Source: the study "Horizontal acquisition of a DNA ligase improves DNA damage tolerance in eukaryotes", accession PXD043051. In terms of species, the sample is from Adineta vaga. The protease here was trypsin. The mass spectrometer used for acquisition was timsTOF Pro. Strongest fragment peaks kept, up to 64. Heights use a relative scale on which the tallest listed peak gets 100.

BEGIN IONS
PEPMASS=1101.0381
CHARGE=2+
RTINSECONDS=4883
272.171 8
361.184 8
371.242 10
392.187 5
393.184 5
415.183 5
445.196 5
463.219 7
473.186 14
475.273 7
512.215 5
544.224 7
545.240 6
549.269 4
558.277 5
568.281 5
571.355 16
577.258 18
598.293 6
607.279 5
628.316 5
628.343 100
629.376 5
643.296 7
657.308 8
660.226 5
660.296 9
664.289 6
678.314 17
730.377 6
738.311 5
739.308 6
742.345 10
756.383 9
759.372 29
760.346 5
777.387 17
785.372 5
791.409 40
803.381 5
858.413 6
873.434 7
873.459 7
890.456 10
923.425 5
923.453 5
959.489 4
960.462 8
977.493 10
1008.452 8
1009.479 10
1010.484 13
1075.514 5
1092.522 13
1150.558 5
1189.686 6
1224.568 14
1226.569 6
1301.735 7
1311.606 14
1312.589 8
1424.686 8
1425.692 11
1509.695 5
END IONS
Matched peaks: y3 (361.184), y6 (628.343), y7 (791.409), y9 (1009.479), y12 (1224.568), y13 (1311.606), y14 (1424.686), b3 (392.187), b4 (463.219), b5 (577.258), b6 (678.314), b7 (777.387), b8 (890.456), b9 (977.493), b6-H2O (660.296), b7-H2O (759.372), b7-NH3 (760.346), b8-NH3 (873.434), b9-H2O (959.489), b9-NH3 (960.462), a5 (549.269), p-NH3++ (1092.522), y14 13C (1425.692)
Best match: DLYANTVLSGGTSMYPGIADR 99%
Modifications: none | Elemental formula: C95H149N25O33S | Calculated mass: 2200.0470 Da | Matched intensity: 57% | Bonds covered: 11 of 20